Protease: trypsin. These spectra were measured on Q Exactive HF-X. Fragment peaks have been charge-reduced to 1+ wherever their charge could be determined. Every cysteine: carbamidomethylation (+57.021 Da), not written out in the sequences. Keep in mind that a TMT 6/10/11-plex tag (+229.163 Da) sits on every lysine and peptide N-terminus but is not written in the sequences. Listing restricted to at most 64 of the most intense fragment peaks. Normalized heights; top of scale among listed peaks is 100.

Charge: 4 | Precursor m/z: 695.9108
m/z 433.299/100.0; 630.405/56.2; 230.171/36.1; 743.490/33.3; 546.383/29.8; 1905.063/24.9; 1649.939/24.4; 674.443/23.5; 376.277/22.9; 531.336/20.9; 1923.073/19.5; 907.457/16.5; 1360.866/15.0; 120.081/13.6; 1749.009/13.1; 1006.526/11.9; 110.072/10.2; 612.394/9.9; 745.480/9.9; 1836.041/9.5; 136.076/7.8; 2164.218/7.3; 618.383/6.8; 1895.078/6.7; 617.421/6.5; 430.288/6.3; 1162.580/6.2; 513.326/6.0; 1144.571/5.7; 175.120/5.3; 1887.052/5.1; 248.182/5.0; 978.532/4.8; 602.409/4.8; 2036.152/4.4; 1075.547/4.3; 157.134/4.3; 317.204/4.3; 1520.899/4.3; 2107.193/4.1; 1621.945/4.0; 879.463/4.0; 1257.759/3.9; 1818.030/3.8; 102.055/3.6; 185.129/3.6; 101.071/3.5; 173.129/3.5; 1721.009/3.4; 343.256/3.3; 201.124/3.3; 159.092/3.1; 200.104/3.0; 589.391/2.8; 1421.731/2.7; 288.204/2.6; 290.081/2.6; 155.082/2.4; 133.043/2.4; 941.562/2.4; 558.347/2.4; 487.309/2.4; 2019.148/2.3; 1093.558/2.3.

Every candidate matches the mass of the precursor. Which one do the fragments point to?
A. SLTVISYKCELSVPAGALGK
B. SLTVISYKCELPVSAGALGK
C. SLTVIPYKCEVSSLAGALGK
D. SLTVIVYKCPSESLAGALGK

The answer is C. The b and y ions that match come to 14 for A, 14 for B, 20 for C and 16 for D.

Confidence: 99%
Assignments: 102.055 = imm. E, 133.043 = imm. C(cam), 136.076 = imm. Y, 157.134 = internal LA-CO, 173.129 = internal TV-CO, 185.129 = internal LA, 200.104 = internal AGA, 201.124 = internal TV, 230.171 = cleaved tag, 290.081 = internal CE, 317.204 = b1, 376.277 = y1, 430.288 = b2, 433.299 = y2, 513.326 = b3-H2O, 531.336 = b3, 546.383 = y3, 602.409 = a4, 612.394 = b4-H2O, 617.421 = y4, 618.383 = internal PYK, 630.405 = b4, 674.443 = y5, 743.490 = b5, 745.480 = y6, 907.457 = internal PYKCE, 1006.526 = internal PYKCEV, 1360.866 = b8, 1520.899 = b9, 1621.945 = a10, 1649.939 = b10, 1721.009 = a11, 1749.009 = b11, 1818.030 = b12-H2O, 1836.041 = b12, 1895.078 = a13, 1905.063 = b13-H2O, 1923.073 = b13, 2019.148 = b14-NH3, 2036.152 = b14, 2107.193 = b15, 2164.218 = b16